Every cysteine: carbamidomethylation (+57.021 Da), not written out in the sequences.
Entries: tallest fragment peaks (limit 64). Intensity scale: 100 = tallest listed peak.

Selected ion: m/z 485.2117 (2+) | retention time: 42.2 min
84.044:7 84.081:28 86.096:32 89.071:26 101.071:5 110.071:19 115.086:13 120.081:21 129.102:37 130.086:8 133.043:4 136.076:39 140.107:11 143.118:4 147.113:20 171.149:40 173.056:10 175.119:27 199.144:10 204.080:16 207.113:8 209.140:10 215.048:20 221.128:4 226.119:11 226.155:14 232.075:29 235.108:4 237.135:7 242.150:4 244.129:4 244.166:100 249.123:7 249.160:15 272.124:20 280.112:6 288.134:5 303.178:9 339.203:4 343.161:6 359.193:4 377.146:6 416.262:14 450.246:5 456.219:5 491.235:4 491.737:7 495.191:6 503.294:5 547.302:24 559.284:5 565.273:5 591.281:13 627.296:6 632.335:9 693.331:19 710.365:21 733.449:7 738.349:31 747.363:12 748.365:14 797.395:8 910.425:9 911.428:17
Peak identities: 147.113 -> y1 +K | 244.166 -> y2 +P | 359.193 -> y3 +D | 591.281 -> y5 +TM | 738.349 -> y6 +F | 232.075 -> b2 +AC | 129.102 -> y1-18 | 130.086 -> y1-17 | 226.155 -> y2-18 | 204.080 -> a2 | 495.191 -> int(FTMD) | 84.081 -> Imm-K-17 | 120.081 -> Imm-F | 133.043 -> Imm-C(cam)
Best hit: ACFTMDPK
Probability: 0.99
Molecular formula: C41H64N10O13S2
Error: -0.7 ppm
Matched intensity: 36%
Backbone bonds with an ion: 5 of 7
Source protein: Valine--tRNA ligase (VARS1, P26640)
Protein positions: 443-450
Species: Homo sapiens

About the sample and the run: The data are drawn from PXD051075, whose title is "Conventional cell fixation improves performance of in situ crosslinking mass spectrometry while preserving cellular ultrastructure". Species listed for the study: Escherichia coli and Homo sapiens. Sample details: strain: A549; material: cells; treatment: no fixation; dose: 1 mM labeling reagent; time: 30 min labeling; medium: Ham's F-12K with 10% FBS. Peptides were produced with trypsin as the protease. Fragmentation: HCD; instrument: Orbitrap Eclipse.